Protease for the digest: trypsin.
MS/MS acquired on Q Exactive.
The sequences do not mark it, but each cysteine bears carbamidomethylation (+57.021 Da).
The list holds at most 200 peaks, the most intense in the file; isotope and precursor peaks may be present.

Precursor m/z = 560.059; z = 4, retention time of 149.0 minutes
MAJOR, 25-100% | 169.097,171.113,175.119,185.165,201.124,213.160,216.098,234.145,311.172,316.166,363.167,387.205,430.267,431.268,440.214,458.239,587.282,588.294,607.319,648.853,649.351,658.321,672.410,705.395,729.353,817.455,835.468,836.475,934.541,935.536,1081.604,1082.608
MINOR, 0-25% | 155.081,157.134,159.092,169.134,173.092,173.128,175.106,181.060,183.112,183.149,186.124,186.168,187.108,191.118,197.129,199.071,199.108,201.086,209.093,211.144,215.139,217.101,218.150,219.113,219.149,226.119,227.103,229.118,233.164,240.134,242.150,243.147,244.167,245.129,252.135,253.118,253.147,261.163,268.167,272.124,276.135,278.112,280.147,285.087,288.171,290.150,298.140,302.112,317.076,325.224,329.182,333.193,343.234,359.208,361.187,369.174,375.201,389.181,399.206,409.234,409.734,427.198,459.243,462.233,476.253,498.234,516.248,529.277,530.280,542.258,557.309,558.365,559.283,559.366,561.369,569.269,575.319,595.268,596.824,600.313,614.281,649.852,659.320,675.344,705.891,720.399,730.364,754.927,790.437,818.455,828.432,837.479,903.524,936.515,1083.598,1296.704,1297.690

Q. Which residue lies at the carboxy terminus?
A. Lysine, written K.

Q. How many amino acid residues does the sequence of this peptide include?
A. 21 residues.

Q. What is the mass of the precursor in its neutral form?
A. 2236.207 Da; that is (m/z − 1.00728) times 4.

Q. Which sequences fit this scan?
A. AAEPAFAAVLSQFVYNKPVSK
How sure: 90%
Other candidates: none found

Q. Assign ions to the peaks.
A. y2 = 234.145, y4 = 430.267, y5 = 558.365, y6 = 672.410, y7 = 835.468, y8 = 934.541, y9 = 1081.604, y11 = 1296.704, y11^2 = 648.853, y12^2 = 705.395, y13^2 = 754.927, y14^2 = 790.437, y20^2 = 1083.598, b3 = 272.124, b4 = 369.174, b5 = 440.214, b6 = 587.282, b7 = 658.321, b8 = 729.353, b9 = 828.432, y7-H2O = 817.455, y7-H2O^2 = 409.234, y10-NH3^2 = 596.824, b6-H2O = 569.269, internal-AAV = 242.150, internal-AFA = 290.150, internal-AEP = 298.140, internal-LSQ-H2O = 311.172, internal-PAF = 316.166, internal-KPV = 325.224, internal-LSQ = 329.182, internal-AFAA = 361.187, internal-SQF = 363.167, internal-QFV = 375.201, internal-PAFA = 387.205, internal-PAFAA = 458.239, internal-SQFV = 462.233, internal-LSQF = 476.253, internal-PAFAAV = 557.309, y7-H2O^2 13C = 409.734, y4 13C = 431.268, internal-PAFAA 13C = 459.243, y5 13C = 559.366, y11^2 13C = 649.351, y11^2 13C2 = 649.852, b7 13C = 659.320, y12^2 13C = 705.891, y7-H2O 13C = 818.455, y7 13C = 836.475, y7 13C2 = 837.479, y8 13C = 935.536, y9 13C = 1082.608

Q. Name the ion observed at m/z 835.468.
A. The peak at m/z 835.468 is assigned to y7, which represents the last 7 residues (YNKPVSK), charge 1+.

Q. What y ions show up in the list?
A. y2, y4, y5, y6, y7, y8, y9, y11, y12, y13, y14 and y20.